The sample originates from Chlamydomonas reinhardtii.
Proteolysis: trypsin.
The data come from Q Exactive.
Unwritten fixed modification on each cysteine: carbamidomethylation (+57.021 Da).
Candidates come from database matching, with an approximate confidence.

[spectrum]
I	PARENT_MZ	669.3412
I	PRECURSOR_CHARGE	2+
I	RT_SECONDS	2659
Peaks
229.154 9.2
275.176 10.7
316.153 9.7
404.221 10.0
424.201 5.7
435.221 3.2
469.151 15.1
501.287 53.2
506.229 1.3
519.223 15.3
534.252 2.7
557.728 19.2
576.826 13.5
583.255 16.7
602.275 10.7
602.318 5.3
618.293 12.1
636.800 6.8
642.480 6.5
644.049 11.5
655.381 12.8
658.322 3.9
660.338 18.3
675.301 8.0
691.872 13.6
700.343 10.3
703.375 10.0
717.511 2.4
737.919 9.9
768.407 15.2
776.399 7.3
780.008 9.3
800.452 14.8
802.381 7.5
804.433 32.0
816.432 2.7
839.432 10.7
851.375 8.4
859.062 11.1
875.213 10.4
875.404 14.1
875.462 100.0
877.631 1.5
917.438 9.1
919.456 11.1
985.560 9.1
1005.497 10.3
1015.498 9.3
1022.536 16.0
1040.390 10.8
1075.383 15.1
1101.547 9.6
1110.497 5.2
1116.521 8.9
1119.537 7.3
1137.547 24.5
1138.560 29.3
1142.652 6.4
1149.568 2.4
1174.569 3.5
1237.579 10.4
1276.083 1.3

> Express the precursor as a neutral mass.
It is 1336.668 Da, since (m/z − 1.00728) × 2 gives that value.

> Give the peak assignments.
y4 = 501.287, y5 +T = 602.318, y6 +T = 703.375, y7 +T = 804.433, y8 +A = 875.462, y9 +F = 1022.536, y10 +D = 1137.547, b3 +TVD = 316.153, b5 +FA = 534.252, b10 = 1005.497, y10-H2O = 1119.537, precursor-H2O 2+ = 660.338, y10 iso1 = 1138.560

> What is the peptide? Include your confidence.
TVDFATTTPAWK (very strong)

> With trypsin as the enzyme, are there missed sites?
No missed sites.